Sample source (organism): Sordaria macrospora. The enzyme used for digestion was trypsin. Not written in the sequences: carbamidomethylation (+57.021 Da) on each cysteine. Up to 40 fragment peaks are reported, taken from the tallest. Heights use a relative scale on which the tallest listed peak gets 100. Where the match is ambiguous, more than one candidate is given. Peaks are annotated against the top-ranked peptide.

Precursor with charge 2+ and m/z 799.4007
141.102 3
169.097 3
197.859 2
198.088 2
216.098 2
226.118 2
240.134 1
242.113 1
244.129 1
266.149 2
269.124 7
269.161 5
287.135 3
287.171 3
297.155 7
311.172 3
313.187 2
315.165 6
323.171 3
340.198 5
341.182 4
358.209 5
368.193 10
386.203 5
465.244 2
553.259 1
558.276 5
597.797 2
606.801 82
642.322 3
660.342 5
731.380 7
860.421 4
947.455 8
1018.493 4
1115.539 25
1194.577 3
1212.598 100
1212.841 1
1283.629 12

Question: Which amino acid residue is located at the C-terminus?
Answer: R = arginine.

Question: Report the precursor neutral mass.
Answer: Take the m/z, subtract 1.00728, multiply what remains by 2, and you get 1596.787 Da.

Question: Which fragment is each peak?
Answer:
y8	660.342
y9	731.380
y10	860.421
y11	947.455
y12	1018.493
y13	1115.539
y13^2+	558.276
y14	1212.598
y14^2+	606.801
y15	1283.629
y15^2+	642.322
b3	216.098
b4	315.165
b5	386.203
y14-18	1194.577
y14-18^2+	597.797
b3-18	198.088
b4-18	297.155
b5-18	368.193
b6-18	465.244
a4	287.171
a5	358.209
int(AP-28)	141.102
int(AP)	169.097
int(GSV-18)	226.118
int(GSV)	244.129
int(APP)	266.149
int(PPASEA)	553.259

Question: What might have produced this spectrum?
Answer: AGSVAPPASEAGGGGAVSR
Probability correct: 99%

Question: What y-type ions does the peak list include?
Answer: y8, y9, y10, y11, y12, y13, y14 and y15.

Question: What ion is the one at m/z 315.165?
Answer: m/z 315.165 is labelled b4, which refers to the first 4 residues (AGSV), charge 1+.

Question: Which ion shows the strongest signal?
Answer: m/z 1212.598, ion y14, the last 14 residues (PPASEAGGGGAVSR), charge 1+.